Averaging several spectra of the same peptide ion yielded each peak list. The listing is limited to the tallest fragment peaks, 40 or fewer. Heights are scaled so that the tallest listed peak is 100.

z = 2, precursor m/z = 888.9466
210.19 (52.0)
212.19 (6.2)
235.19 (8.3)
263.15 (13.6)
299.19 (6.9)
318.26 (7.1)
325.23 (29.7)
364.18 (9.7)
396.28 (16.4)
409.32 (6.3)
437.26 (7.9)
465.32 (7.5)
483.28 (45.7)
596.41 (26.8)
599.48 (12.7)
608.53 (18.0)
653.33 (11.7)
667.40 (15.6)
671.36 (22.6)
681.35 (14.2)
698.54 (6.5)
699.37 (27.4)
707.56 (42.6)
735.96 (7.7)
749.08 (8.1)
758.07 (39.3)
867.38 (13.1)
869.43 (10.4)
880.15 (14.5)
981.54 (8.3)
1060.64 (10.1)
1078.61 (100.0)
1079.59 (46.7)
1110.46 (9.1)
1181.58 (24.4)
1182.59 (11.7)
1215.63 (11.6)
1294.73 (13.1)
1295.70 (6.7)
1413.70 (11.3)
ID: FDTPTHPNSLAL(+6)SADGK, 99%
Mods: a heavy SILAC label on L12; Elemental formula: C71[13C]6H119N21O27; Matched intensity: 69%; From protein: Uncharacterized protein YncE (yncE, P76116); Protein's organism: Escherichia coli; Residues whose order the peaks leave open: F1-D2, P4-T5, S9-L10, L12-K17
Interpreted peaks:
210.19 (52.0) [unknown]
212.19 (6.2) [unknown]
235.19 (8.3) [a2]
263.15 (13.6) [b2]
299.19 (6.9) [unknown]
318.26 (7.1) [unknown]
325.23 (29.7) [unknown]
364.18 (9.7) [b3]
396.28 (16.4) [unknown]
409.32 (6.3) [unknown]
437.26 (7.9) [unknown]
465.32 (7.5) [unknown]
483.28 (45.7) [unknown]
596.41 (26.8) [y6]
599.48 (12.7) [y12-H2O^2]
608.53 (18.0) [y12^2]
653.33 (11.7) [unknown]
667.40 (15.6) [y7]
671.36 (22.6) [a6]
681.35 (14.2) [b6-H2O]
698.54 (6.5) [y14-H2O^2]
699.37 (27.4) [b6]
707.56 (42.6) [y14^2]
735.96 (7.7) [unknown]
749.08 (8.1) [y15-H2O^2]
758.07 (39.3) [y15^2]
867.38 (13.1) [y9]
869.43 (10.4) [unknown]
880.15 (14.5) [precursor-H2O^2]
981.54 (8.3) [y10]
1060.64 (10.1) [y11-H2O]
1078.61 (100.0) [y11]
1079.59 (46.7) [y11 iso1]
1110.46 (9.1) [b10]
1181.58 (24.4) [b11]
1182.59 (11.7) [b11 iso1]
1215.63 (11.6) [y12]
1294.73 (13.1) [unknown]
1295.70 (6.7) [unknown]
1413.70 (11.3) [y14]

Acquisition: Taxonomy: Escherichia coli. Fragmentation by HCD. Low-resolution MS/MS; allow 0.5 m/z on fragment masses.